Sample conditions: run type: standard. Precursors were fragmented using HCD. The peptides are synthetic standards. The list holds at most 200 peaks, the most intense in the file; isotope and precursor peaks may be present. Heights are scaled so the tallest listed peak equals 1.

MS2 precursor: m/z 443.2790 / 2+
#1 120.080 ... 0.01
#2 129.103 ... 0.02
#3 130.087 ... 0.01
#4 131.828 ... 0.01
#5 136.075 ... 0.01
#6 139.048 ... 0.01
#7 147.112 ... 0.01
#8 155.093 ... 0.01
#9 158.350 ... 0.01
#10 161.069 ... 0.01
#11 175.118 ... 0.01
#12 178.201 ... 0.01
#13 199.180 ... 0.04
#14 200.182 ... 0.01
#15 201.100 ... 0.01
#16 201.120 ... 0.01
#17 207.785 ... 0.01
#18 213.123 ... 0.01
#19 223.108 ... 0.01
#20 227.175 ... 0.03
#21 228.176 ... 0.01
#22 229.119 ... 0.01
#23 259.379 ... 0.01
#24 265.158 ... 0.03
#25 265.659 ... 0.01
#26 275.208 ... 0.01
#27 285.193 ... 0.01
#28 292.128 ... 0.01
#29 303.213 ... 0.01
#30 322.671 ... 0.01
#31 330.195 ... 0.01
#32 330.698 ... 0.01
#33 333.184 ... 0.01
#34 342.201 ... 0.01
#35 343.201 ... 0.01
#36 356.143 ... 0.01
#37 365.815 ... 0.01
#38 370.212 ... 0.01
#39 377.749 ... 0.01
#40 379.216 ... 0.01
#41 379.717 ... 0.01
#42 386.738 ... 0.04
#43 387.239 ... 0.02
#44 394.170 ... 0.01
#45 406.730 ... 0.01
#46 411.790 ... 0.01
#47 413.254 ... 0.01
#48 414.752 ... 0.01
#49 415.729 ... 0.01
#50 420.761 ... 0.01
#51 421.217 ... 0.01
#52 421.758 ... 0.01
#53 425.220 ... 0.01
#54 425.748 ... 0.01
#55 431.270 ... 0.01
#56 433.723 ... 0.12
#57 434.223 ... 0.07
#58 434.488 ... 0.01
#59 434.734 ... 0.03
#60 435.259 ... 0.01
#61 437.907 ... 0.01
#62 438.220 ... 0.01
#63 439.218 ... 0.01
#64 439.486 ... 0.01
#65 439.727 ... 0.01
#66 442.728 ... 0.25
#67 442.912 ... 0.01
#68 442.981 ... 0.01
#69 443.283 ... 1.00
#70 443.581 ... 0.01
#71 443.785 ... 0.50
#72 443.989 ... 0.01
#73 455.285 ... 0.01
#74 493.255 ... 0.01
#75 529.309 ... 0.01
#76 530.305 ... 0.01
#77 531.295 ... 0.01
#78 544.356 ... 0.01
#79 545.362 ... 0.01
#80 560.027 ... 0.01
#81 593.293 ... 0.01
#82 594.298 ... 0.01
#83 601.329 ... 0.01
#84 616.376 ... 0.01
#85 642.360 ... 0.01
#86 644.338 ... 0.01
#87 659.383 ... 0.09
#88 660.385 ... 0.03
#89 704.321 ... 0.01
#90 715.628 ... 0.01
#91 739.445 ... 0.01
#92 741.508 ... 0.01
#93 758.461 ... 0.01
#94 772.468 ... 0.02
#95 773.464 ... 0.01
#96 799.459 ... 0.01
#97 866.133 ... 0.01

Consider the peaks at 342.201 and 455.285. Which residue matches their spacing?
The difference is 113.084, which corresponds to leucine or isoleucine (L/I), residue mass 113.084.

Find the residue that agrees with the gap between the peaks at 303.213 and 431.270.
Gap 128.057: glutamine (Q), residue mass 128.059.

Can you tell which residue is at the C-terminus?
Lysine, K.

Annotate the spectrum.
147.112 [y(1) +K]; 303.213 [y(2) +R]; 431.270 [y(3) +Q]; 544.356 [y(4) +L]; 659.383 [y(5) +D]; 330.195 [y(5)²⁺]; 772.468 [y(6) +L]; 386.738 [y(6)²⁺]; 227.175 [b(2) +IL]; 342.201 [b(3) +D]; 455.285 [b(4) +L]; 739.445 [b(6) +QR]; 129.103 [y(1)-H2O]; 130.087 [y(1)-NH3]; 642.360 [y(5)-NH3]; 199.180 [a(2)]; 229.119 [internal LD]; 200.182 [a(2)+i]; 330.698 [y(5)²⁺+i]; 387.239 [y(6)²⁺+i]; 545.362 [y(4)+i]; 660.385 [y(5)+i]

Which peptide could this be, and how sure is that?
ILDLQRK
Chance of being right: 0.99
Competing matches: -

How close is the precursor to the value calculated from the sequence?
m/z (calc) = 443.2795; error = -1.0 ppm.

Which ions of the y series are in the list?
y1, y2, y3, y4, y5 and y6.